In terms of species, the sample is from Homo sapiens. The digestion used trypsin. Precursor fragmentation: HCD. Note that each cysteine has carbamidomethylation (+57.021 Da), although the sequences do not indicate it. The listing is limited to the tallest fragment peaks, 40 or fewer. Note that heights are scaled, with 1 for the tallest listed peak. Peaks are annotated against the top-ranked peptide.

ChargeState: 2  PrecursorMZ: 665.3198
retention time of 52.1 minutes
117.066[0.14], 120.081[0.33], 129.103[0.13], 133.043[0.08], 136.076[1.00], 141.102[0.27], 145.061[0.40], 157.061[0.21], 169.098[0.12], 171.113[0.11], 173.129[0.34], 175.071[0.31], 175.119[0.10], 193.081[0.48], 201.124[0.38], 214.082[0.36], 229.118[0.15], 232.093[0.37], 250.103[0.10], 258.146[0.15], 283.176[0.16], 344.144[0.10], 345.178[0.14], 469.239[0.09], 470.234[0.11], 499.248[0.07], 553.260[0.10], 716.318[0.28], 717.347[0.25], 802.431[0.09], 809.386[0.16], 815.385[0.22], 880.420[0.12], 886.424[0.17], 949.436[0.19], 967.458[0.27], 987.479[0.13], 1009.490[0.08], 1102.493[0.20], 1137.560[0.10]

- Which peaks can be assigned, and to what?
  193.081 y2+ +SS, 250.103 y3+ +G, 169.098 b2+ +AP, 469.239 b5+ +GKD, 717.347 b7+ +TF, 880.420 b8+ +Y, 967.458 b9+ +S, 1137.560 b11+ +LG, 175.071 y2-H2O+, 232.093 y3-H2O+, 345.178 y4-H2O+, 553.260 b6-NH3+, 949.436 b9-H2O+, 141.102 a2+, 117.066 internal GS-CO, 145.061 internal GS, 171.113 internal LG, 173.129 internal SL-CO, 201.124 internal SL, 258.146 internal SLG, 283.176 internal PGK, 499.248 internal PGKDT, 120.081 imm. F, 136.076 imm. Y

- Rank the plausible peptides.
  APGKDTFYSLGSS 99%

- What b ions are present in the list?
  b2, b5, b7, b8, b9 and b11.

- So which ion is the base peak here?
  The ion observed at m/z 136.076 is imm. Y. It represents the immonium ion of tyrosine.

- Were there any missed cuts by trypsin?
  Cleavage did not occur after K4; the total is 1.